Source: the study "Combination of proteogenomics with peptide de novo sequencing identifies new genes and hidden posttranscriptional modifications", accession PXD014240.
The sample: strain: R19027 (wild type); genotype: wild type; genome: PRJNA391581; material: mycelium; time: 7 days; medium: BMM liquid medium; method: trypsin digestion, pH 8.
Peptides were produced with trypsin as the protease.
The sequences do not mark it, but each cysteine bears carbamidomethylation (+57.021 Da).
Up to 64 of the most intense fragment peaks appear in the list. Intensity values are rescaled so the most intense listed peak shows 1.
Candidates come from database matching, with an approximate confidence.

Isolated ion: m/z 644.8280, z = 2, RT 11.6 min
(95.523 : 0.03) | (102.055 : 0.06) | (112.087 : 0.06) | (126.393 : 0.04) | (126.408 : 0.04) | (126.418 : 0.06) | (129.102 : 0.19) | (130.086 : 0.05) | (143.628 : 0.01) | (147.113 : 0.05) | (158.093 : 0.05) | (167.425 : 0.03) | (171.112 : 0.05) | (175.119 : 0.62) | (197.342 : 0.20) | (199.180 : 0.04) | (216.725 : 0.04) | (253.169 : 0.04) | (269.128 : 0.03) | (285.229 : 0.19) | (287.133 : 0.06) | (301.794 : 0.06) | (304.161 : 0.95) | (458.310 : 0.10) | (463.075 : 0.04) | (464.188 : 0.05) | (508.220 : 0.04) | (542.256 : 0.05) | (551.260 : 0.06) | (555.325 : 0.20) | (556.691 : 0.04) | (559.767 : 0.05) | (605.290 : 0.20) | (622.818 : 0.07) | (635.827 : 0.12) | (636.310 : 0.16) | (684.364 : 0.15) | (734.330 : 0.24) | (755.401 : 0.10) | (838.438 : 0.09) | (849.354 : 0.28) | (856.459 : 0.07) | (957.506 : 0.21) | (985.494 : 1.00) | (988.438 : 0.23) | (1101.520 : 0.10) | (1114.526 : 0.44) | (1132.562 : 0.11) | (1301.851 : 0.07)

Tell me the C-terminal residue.
Arginine (R)

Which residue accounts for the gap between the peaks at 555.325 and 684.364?
A difference of 129.039 is observed; it matches glutamate (E), residue mass 129.043.

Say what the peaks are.
985.49 is b9, 304.16 is y2, 175.12 is y1, 1114.53 is b10, 849.35 is y7, 734.33 is y6, 988.44 is y8-NH3, 555.33 is b5, 605.29 is y5, 636.31 is parent-NH3++, 684.36 is b6, 635.83 is parent-H2O++, 1101.52 is y9-NH3, 755.40 is b7, 838.44 is b8-H2O, 856.46 is b8, 287.13 is y2-NH3, 551.26 is y9-NH3++, 112.09 is imm(R-NH3), 102.06 is imm(E), 171.11 is b2, 158.09 is y1-NH3, 559.77 is y9++

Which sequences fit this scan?
GLIRDEATEER - almost certain, 99%

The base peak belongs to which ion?
Identity of m/z 985.494: b9 - the first 9 residues (GLIRDEATE), charge 1+.

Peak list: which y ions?
y1, y2, y5, y6, y7 and y9.

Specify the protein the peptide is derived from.
Translation initiation factor eIF2B subunit beta (SMACR_05527, A0A8S8ZTR9), residues 98 to 108.

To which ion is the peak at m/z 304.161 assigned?
Peak m/z 304.161 -> y2: the last 2 residues (ER), charge 1+.